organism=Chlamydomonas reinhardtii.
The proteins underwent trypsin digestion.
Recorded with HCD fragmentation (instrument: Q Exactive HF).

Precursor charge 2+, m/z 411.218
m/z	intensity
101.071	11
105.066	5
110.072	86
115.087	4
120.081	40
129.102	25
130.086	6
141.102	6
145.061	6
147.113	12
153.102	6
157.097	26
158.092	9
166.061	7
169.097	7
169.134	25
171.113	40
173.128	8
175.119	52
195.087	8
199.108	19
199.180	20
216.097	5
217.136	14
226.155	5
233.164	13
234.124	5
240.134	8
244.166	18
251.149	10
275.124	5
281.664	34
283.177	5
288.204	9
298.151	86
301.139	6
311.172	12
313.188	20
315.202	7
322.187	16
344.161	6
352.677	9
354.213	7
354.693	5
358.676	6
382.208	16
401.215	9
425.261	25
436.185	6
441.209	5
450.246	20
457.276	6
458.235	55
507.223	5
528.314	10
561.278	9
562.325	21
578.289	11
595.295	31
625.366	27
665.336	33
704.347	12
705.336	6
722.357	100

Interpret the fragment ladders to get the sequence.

Neutral precursor mass: 820.421 Da, from m/z 411.218 at charge 2+.

Start at 19.018 (water plus a proton) and follow the y series from the C-terminus:
y1 175.119: +156.101 = R
y2 322.187: +147.068 = F
y3 450.246: +128.059 = Q
y5 665.336: +215.090 = a gap that could be N + T, or Q + S
y6 722.357: +57.021 = G
Spacing between the final y ion and MH+: 99.07 = V

These singly charged ions give only part of the sequence: VG[gap 215.090]QFR.

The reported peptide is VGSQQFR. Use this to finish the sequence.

215.090: SQ, 215.091 by calculation
Whole peptide: calculated 820.419 Da, measured 820.421.

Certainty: 99%
Fragment ions: y1 = 175.119, y2 = 322.187, y3 = 450.246, y5 = 665.336, y6 = 722.357, b2 = 157.097, y1-NH3 = 158.092, y4-NH3 = 561.278, y6-H2O = 704.347, y6-NH3 = 705.336, y6-H2O^2+ = 352.677, a2 = 129.102, immonium Q = 101.071, immonium F = 120.081